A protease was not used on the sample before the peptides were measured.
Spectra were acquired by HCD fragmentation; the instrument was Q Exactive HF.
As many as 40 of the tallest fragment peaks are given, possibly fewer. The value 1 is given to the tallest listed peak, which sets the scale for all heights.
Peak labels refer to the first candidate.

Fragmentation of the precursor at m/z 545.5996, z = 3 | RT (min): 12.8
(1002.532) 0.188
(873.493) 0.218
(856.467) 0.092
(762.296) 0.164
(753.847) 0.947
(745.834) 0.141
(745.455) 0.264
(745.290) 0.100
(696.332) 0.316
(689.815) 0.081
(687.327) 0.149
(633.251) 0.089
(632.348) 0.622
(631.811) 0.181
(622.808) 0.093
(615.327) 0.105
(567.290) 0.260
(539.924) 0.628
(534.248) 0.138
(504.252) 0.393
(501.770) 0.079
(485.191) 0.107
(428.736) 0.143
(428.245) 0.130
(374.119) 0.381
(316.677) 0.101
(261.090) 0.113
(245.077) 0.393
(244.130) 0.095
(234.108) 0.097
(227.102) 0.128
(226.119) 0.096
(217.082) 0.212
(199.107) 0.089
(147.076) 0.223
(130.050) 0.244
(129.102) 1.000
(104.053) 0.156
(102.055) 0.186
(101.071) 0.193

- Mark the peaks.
  147.076: y(1) +Q
234.108: y(2) +S
504.252: y(4) +RN
632.348: y(5) +K
316.677: y(5)(2+)
873.493: y(7) +QI
1002.532: y(8) +E
501.770: y(8)(2+)
567.290: y(9)(2+) +M
631.811: y(10)(2+) +E
696.332: y(11)(2+) +E
753.847: y(12)(2+) +D
244.130: b(2) +KD
633.251: b(5) +EEM
762.296: b(6) +E
130.050: y(1)-NH3
217.082: y(2)-NH3
856.467: y(7)-NH3
428.245: y(7)-H2O(2+)
428.736: y(7)-NH3(2+)
622.808: y(10)-H2O(2+)
687.327: y(11)-H2O(2+)
226.119: b(2)-H2O
227.102: b(2)-NH3
485.191: b(4)-NH3
539.924: precursor-NH3(3+)
245.077: internal-DE
261.090: internal-EM
374.119: internal-DEE
101.071: imm Q
102.055: imm E
104.053: imm M

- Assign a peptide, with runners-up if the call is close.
  KDEEMEQIKRNSQ (prob. 99%)

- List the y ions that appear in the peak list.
  y1, y2, y4, y5, y7, y8, y9, y10, y11 and y12.

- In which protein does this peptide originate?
  Fast skeletal muscle myosin heavy chain isoform 2 (G0YU49), residues 1582 to 1594; the same sequence is also encoded elsewhere (other genes: 3).

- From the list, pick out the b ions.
  b2, b5 and b6.

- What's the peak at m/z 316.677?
  That peak, m/z 316.677, is y(5)(2+): the last 5 residues (KRNSQ), charge 2+.